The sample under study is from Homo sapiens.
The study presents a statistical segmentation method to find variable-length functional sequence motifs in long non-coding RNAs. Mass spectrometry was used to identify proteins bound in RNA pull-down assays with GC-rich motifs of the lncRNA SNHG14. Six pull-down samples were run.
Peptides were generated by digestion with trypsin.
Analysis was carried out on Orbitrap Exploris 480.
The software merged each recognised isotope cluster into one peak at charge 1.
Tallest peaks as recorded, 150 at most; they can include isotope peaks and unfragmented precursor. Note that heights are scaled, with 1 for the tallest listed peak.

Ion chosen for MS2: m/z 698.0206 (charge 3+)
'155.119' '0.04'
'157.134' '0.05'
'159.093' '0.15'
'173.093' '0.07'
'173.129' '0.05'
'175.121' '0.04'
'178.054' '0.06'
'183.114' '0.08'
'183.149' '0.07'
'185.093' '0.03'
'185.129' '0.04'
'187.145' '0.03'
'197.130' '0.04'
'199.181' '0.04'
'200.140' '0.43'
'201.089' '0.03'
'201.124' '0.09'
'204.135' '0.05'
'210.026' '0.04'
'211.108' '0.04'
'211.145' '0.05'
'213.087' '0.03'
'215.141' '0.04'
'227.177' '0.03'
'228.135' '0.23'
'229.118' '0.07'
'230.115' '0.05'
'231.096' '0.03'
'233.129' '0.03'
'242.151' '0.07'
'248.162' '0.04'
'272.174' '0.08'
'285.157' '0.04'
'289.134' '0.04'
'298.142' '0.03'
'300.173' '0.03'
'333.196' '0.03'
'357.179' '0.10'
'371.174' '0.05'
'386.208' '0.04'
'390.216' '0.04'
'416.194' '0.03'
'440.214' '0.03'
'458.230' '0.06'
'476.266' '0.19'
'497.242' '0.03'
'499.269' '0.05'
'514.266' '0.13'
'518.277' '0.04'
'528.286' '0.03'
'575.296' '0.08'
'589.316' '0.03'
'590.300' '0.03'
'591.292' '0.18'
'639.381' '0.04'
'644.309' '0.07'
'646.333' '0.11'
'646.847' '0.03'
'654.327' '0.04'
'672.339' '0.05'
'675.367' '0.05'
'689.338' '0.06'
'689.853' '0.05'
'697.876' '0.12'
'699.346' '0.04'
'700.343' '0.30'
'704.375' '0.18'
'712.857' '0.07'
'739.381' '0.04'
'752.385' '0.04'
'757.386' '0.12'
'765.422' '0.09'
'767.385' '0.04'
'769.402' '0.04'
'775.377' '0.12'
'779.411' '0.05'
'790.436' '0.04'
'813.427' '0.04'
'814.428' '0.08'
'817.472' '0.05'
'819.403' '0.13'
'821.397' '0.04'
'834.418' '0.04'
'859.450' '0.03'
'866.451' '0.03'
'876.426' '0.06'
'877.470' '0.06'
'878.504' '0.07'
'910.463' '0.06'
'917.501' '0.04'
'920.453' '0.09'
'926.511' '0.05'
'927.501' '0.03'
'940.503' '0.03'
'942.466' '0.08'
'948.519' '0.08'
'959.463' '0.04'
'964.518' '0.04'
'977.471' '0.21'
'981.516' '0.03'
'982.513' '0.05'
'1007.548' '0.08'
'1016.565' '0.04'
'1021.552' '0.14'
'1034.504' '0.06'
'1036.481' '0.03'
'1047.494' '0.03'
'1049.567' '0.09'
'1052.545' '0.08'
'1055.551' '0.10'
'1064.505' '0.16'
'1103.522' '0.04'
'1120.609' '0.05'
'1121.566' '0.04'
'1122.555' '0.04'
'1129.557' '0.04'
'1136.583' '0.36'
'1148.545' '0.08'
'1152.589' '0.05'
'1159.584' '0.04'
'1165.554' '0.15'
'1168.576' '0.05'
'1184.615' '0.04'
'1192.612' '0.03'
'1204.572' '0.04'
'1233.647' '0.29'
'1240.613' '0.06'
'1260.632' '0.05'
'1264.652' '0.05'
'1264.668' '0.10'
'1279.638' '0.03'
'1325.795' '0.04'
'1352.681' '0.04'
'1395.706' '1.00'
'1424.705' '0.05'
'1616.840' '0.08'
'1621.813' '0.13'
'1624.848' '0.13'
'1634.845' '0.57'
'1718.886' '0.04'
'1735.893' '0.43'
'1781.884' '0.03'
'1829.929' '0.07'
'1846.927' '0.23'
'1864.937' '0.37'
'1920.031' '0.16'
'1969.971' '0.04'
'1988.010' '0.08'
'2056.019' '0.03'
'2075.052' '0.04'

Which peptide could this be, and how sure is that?
NLETPLC(cam)KN(deam)GFLLDGFPR (0.99)

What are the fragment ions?
175.121  y1
200.140  a2
211.108  b2-NH3
228.135  b2
272.174  y2
357.179  b3
371.174  int PLC(cam)
440.214  b4-H2O
458.230  b4
476.266  y4
499.269  int PLC(cam)K
591.292  y5
704.375  y6
712.857  y12 2+
769.402  y13 2+
817.472  y7
859.450  y15-H2O 2+
964.518  y8
1021.552  y9
1136.583  y10
1264.668  y11
1424.705  y12
1616.840  y14-H2O
1634.845  y14
1718.886  y15-NH3
1735.893  y15
1846.927  y16-H2O
1864.937  y16

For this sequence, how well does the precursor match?
m/z calculated: 698.0226. Resulting error: -2.8 ppm.